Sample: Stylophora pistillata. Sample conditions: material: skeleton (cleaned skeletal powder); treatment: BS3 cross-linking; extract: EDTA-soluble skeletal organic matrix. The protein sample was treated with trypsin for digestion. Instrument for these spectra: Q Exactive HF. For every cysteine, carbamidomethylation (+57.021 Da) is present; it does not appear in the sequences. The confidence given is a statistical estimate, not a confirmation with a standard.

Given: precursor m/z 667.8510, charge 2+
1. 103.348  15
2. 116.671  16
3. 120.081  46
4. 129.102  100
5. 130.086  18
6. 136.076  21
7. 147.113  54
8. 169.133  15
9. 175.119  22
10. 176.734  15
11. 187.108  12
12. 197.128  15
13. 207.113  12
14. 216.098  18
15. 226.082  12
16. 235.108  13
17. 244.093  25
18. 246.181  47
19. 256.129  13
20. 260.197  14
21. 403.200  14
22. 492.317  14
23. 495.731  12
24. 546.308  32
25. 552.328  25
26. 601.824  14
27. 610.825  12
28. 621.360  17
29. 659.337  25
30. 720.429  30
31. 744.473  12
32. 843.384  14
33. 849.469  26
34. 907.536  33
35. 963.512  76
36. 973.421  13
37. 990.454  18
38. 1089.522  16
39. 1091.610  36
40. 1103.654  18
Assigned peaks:
y1	147.113
y2	246.181
y4	492.317
y5	621.360
y6	720.429
y7	849.469
y8	963.512
y9	1091.610
y9²⁺	546.308
y10²⁺	610.825
b2	244.093
b7	843.384
b8	990.454
b8²⁺	495.731
b9	1089.522
y1-H2O	129.102
y1-NH3	130.086
y10-H2O²⁺	601.824
b2-H2O	226.082
b8-NH3	973.421
a2	216.098
precursor-NH3²⁺	659.337
imm. F	120.081
Proposed peptides:
1) NEKNEVEFVVK (99%)
Theoretical neutral mass: 1333.6878 Da
Mass error: -0.2 ppm
Intensity explained: 70%
Cleavages seen: 10 of 10
Organism: Stylophora pistillata